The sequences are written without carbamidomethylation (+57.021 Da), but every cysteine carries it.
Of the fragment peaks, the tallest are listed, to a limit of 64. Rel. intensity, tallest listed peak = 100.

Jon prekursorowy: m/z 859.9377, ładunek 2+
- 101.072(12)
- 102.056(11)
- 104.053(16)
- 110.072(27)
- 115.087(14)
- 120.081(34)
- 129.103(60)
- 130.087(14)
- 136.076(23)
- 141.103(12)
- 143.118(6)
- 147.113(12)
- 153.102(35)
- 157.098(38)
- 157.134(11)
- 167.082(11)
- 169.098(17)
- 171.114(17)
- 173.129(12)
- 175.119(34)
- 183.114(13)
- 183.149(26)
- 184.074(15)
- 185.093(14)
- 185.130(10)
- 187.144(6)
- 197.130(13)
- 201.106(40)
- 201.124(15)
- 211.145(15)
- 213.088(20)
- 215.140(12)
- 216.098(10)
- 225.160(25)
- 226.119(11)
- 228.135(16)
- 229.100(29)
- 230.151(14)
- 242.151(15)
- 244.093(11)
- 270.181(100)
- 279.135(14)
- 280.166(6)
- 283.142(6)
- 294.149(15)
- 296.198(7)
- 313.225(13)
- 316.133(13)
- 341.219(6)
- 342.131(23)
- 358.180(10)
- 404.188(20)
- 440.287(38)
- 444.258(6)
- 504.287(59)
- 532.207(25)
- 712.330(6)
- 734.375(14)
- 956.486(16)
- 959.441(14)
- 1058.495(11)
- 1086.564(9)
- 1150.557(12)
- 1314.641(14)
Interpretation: GVLAPMSTDITEPLM(ox)K
Conf.: 99%
Elemental formula: C74H127N17O25S2
Mass error: -1.3 ppm
Share of listed intensity explained: 40%
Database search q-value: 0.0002
Protein match: Saccharopine dehydrogenase [NADP(+), L-glutamate-forming] (NCU03748, F5HDY3)
Protein positions: 417-432
Order not shown by the fragments: G1-V2, P5-M6, S7-I10, P13-L14
Interpreted peaks:
147.113: y1
294.149: y2
504.287: y4
734.375: y6
1150.557: y10
157.098: b2
270.181: b3
341.219: b4
1086.564: b11
130.087: y1-NH3
230.151: y2-CH4SO
440.287: y4-CH4SO
129.103: a2
313.225: a4
316.133: int. PMS
358.180: int. PLM(ox)
532.207: int. PMSTD
102.056: immonium E
104.053: immonium M

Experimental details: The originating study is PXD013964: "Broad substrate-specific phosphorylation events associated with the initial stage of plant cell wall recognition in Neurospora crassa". The sample was sourced from Neurospora crassa. The sample: strain: FGSC 2489; genotype: wild type; medium: Vogel's salts, pre-grown on 2% sucrose; treatment: D-galacturonic acid + L-rhamnose; dose: 1 mM each; time: 2 minute. Protease used: trypsin. The data come from Q Exactive.